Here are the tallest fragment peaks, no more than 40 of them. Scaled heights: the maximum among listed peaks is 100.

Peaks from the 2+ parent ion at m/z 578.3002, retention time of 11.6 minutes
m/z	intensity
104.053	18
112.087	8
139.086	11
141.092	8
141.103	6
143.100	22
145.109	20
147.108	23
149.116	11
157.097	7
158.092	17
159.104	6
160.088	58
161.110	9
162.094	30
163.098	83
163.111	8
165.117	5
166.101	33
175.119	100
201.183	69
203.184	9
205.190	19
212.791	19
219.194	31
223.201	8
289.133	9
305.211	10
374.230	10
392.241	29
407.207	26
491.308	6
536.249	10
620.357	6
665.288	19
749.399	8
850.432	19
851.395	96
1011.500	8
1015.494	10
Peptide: [iTRAQ8plex]-SVEETMR
Certainty: 99%
Modified residues: an iTRAQ 8-plex tag on the N-terminus
Molecular formula: C40[13C]7H82N13[15N]O17S
Monoisotopic mass: 1154.5908 Da
Precursor mass error: -4.3 ppm
Explained intensity: 31%
Bonds covered: 6 of 6
Measured neutral mass: 1154.586 Da
Residues the ladder does not order: none
Explained peaks:
ion	m/z
y1	175.119
y3	407.207
y4	536.249
y5	665.288
b1	392.241
b2	491.308
b3	620.357
b4	749.399
b5	850.432
y1-NH3	158.092
y2-NH3	289.133
immonium M	104.053
immonium R-NH3	112.087
whole tag	305.211

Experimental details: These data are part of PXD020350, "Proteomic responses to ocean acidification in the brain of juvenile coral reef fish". Sample source (organism): Acanthochromis polyacanthus. Whole brain proteins from AllPrep flow-through, acetone precipitated, urea lysis, trypsin digestion, Sep-Pak desalting, iTRAQ 8-plex labelling of pooled samples, SCX fractionation into 15 fractions, nanoLC-MS/MS on Q Exactive HF, positive mode, top-10 HCD, three technical replicates. Sample conditions: material: whole brain; time: juvenile, 5 weeks old; extract: protein, tryptic peptides, SCX fractionated; mixed channels: control and elevated CO2 (short-term, long-term, inter-generational) for sensitive and tolerant parental phenotypes. The digestion used trypsin. Instrument for these spectra: Q Exactive HF.